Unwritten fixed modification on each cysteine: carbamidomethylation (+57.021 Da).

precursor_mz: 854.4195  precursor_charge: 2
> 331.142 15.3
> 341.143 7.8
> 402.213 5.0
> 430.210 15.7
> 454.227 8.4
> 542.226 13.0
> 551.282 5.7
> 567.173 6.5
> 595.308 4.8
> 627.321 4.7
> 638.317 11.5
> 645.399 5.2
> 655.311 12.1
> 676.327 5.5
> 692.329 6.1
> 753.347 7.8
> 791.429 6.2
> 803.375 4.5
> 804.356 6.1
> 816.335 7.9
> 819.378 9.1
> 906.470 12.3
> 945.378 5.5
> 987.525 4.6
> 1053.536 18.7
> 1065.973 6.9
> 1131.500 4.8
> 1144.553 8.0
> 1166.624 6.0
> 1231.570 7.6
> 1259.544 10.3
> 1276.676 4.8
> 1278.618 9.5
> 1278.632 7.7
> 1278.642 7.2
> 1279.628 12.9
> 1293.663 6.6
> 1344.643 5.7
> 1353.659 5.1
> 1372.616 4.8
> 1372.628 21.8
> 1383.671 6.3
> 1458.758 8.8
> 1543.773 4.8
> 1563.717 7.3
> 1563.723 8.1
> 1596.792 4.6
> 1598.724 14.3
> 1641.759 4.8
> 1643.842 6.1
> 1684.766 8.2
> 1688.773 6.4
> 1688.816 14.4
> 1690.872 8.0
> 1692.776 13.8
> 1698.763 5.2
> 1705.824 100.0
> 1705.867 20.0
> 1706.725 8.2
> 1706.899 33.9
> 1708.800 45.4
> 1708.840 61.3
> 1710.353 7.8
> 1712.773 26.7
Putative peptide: YSYQIFNM[Oxidation]SGQIIK (prob. 0.90)
Mods: oxidation on M8
Monoisotopic mass: 1706.8338 Da
Matched intensity: 9%
Observed mass: 1706.824 Da
Order taken from the database: Y1-Q4, N7-M8, S9-K14
Ions assigned:
1053.536 → y(9)
542.226 → b(4)
906.470 → y(8)
655.311 → b(5)
1166.624 → y(10)
645.399 → y(6)
1276.676 → y(11)-H2O

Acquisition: Taxon: Chryseobacterium nematophagum. The sample: material: culture supernatant (secreted proteins); time: overnight culture; extract: TCA precipitation. Peptides were generated by digestion with trypsin. Run on timsTOF HT.